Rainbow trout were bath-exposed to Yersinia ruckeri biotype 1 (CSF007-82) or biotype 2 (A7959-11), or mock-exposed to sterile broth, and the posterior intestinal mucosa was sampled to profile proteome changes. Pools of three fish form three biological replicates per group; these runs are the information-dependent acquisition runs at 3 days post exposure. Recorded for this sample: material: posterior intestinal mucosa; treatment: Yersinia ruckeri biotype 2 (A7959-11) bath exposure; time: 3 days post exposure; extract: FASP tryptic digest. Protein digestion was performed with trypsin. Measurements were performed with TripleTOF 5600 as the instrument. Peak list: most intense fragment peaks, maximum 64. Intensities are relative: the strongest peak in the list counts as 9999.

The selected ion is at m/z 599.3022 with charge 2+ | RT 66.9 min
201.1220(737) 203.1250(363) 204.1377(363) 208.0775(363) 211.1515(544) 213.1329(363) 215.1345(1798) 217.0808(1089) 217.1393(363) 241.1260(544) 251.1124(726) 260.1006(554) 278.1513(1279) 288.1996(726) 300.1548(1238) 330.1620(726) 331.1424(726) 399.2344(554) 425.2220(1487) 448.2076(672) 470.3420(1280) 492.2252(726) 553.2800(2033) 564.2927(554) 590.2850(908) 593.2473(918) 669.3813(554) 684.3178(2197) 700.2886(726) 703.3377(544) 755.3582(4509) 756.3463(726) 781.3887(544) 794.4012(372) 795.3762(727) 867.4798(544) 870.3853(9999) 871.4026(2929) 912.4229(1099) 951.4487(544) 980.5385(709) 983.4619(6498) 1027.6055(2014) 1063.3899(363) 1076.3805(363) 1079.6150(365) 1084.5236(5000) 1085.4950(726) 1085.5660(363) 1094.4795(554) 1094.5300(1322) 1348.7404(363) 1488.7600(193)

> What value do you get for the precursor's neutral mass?
By the relation M = (m/z − 1.00728) × 2, M is 1196.590 Da.

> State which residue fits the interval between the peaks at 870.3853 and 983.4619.
Taking the difference yields 113.0766, in agreement with leucine or isoleucine (L/I), residue mass 113.0841.

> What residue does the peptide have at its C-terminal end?
K = lysine.

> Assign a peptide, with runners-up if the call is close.
#1 LTIDAMQFMK (99%)

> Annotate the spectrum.
278.1513 = y2, 425.2220 = y3, 553.2800 = y4, 684.3178 = y5, 755.3582 = y6, 870.3853 = y7, 983.4619 = y8, 1084.5236 = y9, 300.1548 = internal IDA, 331.1424 = internal AMQ